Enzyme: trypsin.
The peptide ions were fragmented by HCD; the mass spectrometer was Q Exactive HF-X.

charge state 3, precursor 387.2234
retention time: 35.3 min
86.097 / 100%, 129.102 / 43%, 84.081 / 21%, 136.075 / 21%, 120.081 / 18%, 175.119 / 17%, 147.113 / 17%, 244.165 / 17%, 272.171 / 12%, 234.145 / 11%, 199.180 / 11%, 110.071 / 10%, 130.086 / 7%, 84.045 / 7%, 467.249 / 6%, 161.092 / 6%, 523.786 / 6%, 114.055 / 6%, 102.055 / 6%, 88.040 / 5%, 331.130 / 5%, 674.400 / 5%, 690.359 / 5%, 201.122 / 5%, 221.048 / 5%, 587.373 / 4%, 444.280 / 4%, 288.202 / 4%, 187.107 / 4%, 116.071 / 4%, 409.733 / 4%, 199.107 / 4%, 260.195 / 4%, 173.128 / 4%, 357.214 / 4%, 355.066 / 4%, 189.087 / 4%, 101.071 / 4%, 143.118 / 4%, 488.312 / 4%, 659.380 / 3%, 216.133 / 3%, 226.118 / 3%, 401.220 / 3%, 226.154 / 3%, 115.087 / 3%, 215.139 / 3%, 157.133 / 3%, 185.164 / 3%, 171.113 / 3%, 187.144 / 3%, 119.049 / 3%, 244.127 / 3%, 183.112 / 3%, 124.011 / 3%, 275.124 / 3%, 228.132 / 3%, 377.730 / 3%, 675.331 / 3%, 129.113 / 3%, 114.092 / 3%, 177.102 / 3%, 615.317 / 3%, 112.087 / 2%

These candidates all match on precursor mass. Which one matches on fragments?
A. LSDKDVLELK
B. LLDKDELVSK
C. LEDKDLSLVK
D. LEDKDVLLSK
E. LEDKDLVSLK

Which one? B, LLDKDELVSK. Counting the matched b and y ions gives 4 for A, 6 for B, 3 for C, 4 for D and 4 for E.

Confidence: 99%
Fragment ions: {"y1 +K": 147.113, "y2 +S": 234.145, "y6": 690.359, "y7++ +K": 409.733, "y8++ +D": 467.249, "y9++ +L": 523.786, "y1-H2O": 129.102, "y1-NH3": 130.086, "y2-H2O": 216.133, "y4-NH3++": 215.139, "y7-NH3++": 401.220, "a2": 199.180, "LDK internal": 357.214, "Imm-E-H2O": 84.045, "Imm-K-NH3": 84.081, "Imm-L/I": 86.097, "Imm-D": 88.040, "Imm-E": 102.055}